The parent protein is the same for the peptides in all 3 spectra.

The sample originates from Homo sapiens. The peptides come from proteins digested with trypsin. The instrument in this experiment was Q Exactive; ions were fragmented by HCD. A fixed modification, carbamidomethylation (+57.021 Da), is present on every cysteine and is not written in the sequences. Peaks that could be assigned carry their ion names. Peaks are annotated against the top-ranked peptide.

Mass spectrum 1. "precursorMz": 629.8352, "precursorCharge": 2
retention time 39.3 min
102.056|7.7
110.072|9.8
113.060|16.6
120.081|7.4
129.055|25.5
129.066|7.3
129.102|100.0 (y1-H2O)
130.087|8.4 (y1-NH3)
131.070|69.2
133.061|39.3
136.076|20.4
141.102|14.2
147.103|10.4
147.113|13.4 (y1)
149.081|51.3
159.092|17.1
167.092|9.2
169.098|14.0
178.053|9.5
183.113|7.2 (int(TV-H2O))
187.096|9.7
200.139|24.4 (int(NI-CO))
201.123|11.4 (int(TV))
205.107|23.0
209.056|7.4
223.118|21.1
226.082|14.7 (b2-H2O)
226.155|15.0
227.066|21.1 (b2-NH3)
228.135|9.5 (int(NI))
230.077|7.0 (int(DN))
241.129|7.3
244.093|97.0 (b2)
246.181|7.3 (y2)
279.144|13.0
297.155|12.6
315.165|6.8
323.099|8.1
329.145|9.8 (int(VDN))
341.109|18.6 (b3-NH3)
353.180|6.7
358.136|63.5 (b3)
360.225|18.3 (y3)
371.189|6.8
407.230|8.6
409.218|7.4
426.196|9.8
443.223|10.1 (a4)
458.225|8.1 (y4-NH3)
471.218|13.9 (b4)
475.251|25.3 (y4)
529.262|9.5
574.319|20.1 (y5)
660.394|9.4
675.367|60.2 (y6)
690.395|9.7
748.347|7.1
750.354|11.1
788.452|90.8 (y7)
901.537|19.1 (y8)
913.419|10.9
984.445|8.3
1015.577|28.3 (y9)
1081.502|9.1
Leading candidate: DQNILTVDNVK
Probability: 99%

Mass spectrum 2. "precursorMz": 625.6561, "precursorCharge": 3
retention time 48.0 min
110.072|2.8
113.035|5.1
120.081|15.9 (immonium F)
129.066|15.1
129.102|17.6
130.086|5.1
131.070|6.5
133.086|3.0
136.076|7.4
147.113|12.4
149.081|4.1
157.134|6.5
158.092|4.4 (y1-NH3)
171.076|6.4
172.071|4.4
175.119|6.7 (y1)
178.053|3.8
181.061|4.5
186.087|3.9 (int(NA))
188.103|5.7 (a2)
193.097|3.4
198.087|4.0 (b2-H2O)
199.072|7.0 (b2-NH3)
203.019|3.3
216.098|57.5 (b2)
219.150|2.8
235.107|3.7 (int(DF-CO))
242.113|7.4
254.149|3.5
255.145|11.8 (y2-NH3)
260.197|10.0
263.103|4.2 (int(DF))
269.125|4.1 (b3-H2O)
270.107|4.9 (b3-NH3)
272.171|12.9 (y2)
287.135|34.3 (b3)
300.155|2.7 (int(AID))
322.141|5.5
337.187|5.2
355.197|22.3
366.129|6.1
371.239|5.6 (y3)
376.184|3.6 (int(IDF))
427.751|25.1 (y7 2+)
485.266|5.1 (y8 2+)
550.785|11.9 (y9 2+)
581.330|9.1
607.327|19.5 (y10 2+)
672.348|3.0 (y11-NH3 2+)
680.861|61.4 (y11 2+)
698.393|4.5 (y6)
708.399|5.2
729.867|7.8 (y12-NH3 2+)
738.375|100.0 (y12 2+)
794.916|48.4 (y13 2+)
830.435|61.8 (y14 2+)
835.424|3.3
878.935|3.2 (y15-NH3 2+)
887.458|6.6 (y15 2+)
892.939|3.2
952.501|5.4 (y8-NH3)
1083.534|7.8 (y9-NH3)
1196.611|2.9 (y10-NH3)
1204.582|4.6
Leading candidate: TNAIDFLMDRNNVVPR
Probability: 99%

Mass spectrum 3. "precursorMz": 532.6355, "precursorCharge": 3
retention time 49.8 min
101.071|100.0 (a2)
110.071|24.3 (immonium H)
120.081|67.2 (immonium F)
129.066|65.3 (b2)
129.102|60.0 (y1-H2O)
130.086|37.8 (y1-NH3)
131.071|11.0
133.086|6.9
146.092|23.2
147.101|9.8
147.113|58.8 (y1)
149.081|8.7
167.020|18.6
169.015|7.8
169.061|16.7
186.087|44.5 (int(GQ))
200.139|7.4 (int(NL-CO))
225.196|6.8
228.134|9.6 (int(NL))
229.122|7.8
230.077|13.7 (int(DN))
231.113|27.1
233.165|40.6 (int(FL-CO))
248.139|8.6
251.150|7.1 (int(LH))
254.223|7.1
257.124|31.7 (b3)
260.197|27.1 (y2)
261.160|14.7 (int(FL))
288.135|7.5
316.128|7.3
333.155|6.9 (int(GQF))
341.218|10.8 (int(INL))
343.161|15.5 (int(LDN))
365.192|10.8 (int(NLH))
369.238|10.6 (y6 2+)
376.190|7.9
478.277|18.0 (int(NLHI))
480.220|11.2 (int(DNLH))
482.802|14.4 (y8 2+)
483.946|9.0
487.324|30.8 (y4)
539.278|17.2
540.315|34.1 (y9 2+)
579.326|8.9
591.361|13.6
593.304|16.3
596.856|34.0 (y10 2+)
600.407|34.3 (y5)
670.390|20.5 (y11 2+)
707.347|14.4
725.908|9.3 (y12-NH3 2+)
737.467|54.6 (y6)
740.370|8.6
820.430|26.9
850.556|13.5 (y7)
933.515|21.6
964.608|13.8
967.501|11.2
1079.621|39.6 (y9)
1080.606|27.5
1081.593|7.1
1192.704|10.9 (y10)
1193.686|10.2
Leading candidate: AGQFLDNLHINLLK
Probability: 99%

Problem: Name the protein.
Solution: UDP-glucose:glycoprotein glucosyltransferase 2 (UGGT2, Q9NYU1).